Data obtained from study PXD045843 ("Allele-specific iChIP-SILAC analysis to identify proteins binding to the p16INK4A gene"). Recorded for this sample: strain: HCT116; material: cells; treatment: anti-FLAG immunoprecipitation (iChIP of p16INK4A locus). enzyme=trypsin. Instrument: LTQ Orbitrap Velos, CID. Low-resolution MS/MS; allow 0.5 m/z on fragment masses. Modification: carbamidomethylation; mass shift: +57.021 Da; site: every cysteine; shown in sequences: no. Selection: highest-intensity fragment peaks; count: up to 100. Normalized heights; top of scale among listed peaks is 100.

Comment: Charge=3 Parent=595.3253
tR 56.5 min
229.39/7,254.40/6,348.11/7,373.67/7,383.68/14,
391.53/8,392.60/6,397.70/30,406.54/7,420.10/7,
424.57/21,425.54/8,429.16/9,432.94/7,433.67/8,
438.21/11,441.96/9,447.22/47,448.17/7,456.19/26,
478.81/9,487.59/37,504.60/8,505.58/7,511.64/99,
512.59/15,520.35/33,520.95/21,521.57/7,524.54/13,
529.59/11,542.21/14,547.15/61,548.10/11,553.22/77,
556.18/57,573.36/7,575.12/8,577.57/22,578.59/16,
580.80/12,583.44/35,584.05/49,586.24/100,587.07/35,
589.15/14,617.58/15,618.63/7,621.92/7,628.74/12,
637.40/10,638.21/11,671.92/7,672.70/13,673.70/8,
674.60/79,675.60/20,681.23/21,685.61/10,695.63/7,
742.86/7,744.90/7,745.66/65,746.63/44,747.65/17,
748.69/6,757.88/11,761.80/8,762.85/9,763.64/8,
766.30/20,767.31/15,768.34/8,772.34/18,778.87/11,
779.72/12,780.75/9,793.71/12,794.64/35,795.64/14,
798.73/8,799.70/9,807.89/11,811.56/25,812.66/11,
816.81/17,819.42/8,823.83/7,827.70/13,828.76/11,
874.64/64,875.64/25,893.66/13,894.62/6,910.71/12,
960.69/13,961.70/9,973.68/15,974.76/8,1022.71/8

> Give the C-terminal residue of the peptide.
Lysine, K.

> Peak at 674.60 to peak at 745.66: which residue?
The difference is 71.06, which corresponds to alanine (A), residue mass 71.04.

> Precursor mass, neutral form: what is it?
Neutral mass = 3 × (m/z − 1.00728) = 1782.954 Da.

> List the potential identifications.
1. QLYHLGVVEAYSGLTK(+6)	0.99

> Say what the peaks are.
y2 254.40, y4 424.57, y4 13C 425.54, y8²⁺ 438.21, b8²⁺ 456.19, y9²⁺ 487.59, y5 511.64, y5 13C 512.59, b9²⁺ 520.35, b4-H2O 524.54, b10²⁺ 556.18, b11²⁺ or b5-H2O 637.40, y6 674.60, y6 13C 675.60, b12²⁺ 681.23, b6-NH3 695.63, y7 745.66, b14²⁺ 766.30, y14²⁺ 772.34, b7-H2O 793.71, b7-NH3 794.64, b7-NH3 13C 795.64, b7 811.56, b7 13C 812.66, b15²⁺ 816.81, y8 874.64, y8 13C 875.64, b8 910.71, y9 973.68, y9 13C 974.76

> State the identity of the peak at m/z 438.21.
The signal at m/z 438.21 corresponds to y8²⁺, namely the last 8 residues (EAYSGLTK), charge 2+.

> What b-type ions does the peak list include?
b7, b8, b9, b10, b12, b14 and b15.

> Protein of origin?
ATP-dependent RNA helicase A (DHX9, Q08211), residues 249 to 264.

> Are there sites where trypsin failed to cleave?
No missed sites.